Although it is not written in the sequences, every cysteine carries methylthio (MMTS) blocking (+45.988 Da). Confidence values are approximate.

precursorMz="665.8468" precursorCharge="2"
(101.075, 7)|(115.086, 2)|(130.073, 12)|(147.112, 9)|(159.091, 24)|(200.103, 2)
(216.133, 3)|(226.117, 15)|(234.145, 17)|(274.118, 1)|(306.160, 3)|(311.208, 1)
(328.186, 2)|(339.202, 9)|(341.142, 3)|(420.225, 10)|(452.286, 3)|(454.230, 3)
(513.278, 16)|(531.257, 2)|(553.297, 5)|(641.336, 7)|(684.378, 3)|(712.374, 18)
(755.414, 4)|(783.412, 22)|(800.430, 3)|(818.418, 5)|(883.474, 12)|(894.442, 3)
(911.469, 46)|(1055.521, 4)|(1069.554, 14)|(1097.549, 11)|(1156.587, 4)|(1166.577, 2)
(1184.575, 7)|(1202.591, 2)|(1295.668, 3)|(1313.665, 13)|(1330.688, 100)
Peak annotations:
m/z 147.11: y1 +K
m/z 234.15: y2 +S
m/z 420.23: y3 +W
m/z 818.42: y8
m/z 531.26: y10 2+ +QD
m/z 513.28: b4
m/z 641.34: b6 +GA
m/z 712.37: b7 +A
m/z 783.41: b8 +A
m/z 911.47: b9 +Q
m/z 1097.55: b10 +W
m/z 1184.58: b11 +S
m/z 216.13: y2-H2O
m/z 894.44: b9-NH3
m/z 1166.58: b11-H2O
m/z 684.38: a7
m/z 755.41: a8
m/z 883.47: a9
m/z 1069.55: a10
m/z 1156.59: a11
m/z 1330.69: p
m/z 200.10: AQ internal
m/z 274.12: WS internal
m/z 159.09: imm. W
Putative peptide: RLQDGAAAQWSK
Chance of being right: 99%
Alternative assignments: -
Mods: none
Elemental formula: C57H91N19O18
Monoisotopic mass: 1329.6789 Da
Backbone bonds with an ion: 8 of 11
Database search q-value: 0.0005
Protein: Vitellogenin (EOD39_12989, A0A662YPP2)
Observed mass: 1329.679 Da

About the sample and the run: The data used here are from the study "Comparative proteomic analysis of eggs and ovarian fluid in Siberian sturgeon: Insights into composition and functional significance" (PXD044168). The sample was sourced from Acipenser baerii. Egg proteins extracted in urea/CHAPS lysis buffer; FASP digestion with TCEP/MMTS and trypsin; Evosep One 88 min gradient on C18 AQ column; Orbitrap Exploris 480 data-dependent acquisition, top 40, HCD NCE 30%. Proteins were proteolysed with trypsin. The mass spectrometer used for acquisition was Orbitrap Exploris 480.